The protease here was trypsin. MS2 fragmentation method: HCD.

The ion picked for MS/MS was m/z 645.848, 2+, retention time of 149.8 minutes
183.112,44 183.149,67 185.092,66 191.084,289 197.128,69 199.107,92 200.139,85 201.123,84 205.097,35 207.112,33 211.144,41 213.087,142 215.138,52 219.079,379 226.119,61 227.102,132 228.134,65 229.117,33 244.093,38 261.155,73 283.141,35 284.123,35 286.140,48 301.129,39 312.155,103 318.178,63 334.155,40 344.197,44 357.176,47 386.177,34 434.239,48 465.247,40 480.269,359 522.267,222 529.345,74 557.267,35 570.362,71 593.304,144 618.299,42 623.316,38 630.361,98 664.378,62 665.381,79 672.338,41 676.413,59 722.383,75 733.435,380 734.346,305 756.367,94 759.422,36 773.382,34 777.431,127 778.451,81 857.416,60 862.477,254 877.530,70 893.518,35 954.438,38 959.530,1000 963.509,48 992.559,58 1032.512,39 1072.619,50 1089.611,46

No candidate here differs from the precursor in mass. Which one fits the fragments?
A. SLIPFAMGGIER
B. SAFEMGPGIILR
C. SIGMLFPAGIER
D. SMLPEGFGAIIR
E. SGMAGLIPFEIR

Answer: D
Counting the matched b and y ions gives 1 for A, 0 for B, 1 for C, 8 for D and 0 for E.

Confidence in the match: high
Matched peaks: 183.149 internal-LP-CO | 191.084 a2 | 199.107 internal-PE-CO | 205.097 internal-GF | 211.144 internal-LP | 219.079 b2 | 227.102 internal-PE | 284.123 internal-PEG | 480.269 y9^2 | 529.345 y5 | 676.413 y6 | 733.435 y7 | 862.477 y8 | 959.530 y9 | 1072.619 y10
Looks chimeric with: KGFTPVFWNTYAGFGNK, charge 3, m/z 645.33; its peaks: 261.155 y2 | 318.178 y3 | 434.239 b4 | 465.247 y4 | 522.267 y5 | 593.304 y6 | 630.361 b6 | 756.367 y7 | 777.431 b7 | 857.416 y8 | 963.509 b8